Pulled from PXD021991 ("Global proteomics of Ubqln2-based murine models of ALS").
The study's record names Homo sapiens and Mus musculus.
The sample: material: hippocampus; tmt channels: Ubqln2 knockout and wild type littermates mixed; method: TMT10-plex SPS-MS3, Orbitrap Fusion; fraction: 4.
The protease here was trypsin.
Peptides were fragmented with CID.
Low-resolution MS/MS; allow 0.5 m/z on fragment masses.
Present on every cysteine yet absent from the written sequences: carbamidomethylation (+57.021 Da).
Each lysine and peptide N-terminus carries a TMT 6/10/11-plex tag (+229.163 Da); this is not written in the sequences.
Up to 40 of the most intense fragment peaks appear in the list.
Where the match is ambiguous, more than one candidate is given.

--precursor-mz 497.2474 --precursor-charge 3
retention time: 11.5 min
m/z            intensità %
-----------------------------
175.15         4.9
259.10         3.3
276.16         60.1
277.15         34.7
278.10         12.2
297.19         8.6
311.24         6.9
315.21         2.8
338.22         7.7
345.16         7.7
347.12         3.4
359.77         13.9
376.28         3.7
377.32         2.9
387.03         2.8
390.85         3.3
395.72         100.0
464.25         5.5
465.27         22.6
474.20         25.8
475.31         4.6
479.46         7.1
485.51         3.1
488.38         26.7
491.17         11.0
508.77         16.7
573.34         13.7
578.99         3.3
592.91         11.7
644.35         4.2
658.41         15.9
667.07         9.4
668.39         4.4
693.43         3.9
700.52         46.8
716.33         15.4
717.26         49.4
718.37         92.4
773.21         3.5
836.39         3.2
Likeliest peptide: DSSRDPEPAMR [high, 99%]
Modified residues: only the fixed ones
Explained intensity: 39%
Cleavages seen: 6 of 10
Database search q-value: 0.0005
Source protein: ADP-ribosylation factor GTPase-activating protein 3 (Arfgap3, Q9D8S3)
Location: 389-399
Observed mass: 1488.720 Da
What each peak is:
175.15	y1
338.22	b4^2
345.16	b1
395.72	b5^2
474.20	y4
475.31	y4+i
491.17	a3
508.77	b7^2
573.34	y10^2
592.91	b9^2
658.41	b10^2 or b4-NH3
700.52	y6